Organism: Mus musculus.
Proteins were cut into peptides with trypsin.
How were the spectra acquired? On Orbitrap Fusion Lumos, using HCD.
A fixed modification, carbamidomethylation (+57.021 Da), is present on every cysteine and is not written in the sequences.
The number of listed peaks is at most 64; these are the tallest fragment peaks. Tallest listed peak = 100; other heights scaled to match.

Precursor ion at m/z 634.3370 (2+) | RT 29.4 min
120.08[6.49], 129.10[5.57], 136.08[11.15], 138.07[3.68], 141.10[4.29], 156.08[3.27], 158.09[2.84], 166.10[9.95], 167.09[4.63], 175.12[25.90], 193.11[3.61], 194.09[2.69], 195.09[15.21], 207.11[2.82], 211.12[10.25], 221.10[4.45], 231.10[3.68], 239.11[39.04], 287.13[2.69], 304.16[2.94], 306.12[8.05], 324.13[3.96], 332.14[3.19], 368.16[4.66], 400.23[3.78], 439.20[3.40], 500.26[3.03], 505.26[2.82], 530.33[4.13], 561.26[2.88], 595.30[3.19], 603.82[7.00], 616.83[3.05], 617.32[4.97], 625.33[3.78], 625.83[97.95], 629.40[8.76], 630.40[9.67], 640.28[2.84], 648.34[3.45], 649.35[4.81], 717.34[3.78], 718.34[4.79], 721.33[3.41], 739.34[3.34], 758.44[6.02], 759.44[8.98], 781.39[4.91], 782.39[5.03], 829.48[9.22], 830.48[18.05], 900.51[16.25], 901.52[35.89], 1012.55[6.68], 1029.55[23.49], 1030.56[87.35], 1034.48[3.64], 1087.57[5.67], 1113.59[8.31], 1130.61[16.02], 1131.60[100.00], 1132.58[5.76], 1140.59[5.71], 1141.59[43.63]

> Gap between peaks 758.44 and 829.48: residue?
The interval measures 71.04 and matches alanine (A), residue mass 71.04.

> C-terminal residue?
Arginine [R].

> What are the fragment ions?
* 175.12 = y1 +R
* 304.16 = y2 +E
* 530.33 = y4 +LL
* 629.40 = y5 +V
* 758.44 = y6 +E
* 829.48 = y7 +A
* 900.51 = y8 +A
* 1029.55 = y9 +E
* 1130.61 = y10 +T
* 239.11 = b2 +HT
* 368.16 = b3 +E
* 439.20 = b4 +A
* 158.09 = y1-NH3
* 287.13 = y2-NH3
* 1113.59 = y10-NH3
* 221.10 = b2-H2O
* 211.12 = a2
* 625.33 = p-H2O^2

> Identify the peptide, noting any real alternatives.
HTEAAEVLLER, probability 0.99